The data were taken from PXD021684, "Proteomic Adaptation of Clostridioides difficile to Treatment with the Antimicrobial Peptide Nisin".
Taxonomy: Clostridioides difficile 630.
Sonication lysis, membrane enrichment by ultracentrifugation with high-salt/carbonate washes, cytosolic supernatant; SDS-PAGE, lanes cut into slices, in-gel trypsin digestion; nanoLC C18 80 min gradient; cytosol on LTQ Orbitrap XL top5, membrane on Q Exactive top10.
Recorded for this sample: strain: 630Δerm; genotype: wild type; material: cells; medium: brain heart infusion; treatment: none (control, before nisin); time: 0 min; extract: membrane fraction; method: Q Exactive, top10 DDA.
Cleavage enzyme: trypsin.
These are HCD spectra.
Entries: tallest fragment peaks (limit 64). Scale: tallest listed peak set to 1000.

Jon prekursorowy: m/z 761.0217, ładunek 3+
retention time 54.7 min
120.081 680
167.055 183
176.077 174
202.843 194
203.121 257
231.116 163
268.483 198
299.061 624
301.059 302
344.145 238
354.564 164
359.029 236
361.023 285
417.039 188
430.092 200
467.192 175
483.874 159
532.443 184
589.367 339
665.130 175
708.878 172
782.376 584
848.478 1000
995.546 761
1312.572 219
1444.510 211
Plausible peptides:
* VMSFSNTEM(ox)NEFSTASLITR: 55%
* something else: 45%
Peak annotations:
  120.08 immonium F
  203.12 a2
  231.12 b2
  589.37 y5
  848.48 y8
  995.55 y9